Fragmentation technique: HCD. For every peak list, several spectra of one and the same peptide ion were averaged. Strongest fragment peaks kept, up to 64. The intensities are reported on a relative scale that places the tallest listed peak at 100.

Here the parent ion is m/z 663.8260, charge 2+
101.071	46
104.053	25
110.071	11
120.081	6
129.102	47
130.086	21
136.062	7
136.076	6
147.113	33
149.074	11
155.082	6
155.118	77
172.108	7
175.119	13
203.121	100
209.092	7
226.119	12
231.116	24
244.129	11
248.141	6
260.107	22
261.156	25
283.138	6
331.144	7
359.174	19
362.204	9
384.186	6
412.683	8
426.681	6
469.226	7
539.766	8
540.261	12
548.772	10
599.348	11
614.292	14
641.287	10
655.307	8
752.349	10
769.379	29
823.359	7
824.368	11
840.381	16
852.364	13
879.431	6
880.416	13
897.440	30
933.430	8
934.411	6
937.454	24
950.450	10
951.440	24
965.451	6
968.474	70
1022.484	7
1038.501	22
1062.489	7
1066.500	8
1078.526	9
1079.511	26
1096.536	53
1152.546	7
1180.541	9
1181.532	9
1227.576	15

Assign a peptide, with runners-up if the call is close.
VMQAQGSQLTNK and a sodium ion in place of a proton (+21.982 Da), position not fixed by the fragments 99%

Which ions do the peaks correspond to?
[(283.14, "y2"), (384.19, "y3"), (769.38, "y7"), (897.44, "y8"), (968.47, "y9"), (1096.54, "y10"), (548.77, "y10(2+)"), (1227.58, "y11"), (614.29, "y11(2+)"), (231.12, "b2"), (359.17, "b3"), (752.35, "y7-NH3"), (879.43, "y8-H2O"), (880.42, "y8-NH3"), (1078.53, "y10-H2O"), (1079.51, "y10-NH3"), (539.77, "y10-H2O(2+)"), (540.26, "b5-H2O"), (203.12, "a2"), (655.31, "parent-NH3(2+)"), (260.11, "int. MQ"), (331.14, "int. MQA"), (101.07, "Q immonium"), (104.05, "M immonium")]

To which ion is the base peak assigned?
Assignment for m/z 203.121: a2, i.e. the first 2 residues (VM), charge 1+, minus CO.

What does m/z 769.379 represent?
It is y7 at m/z 769.379: the last 7 residues (GSQLTNK), charge 1+.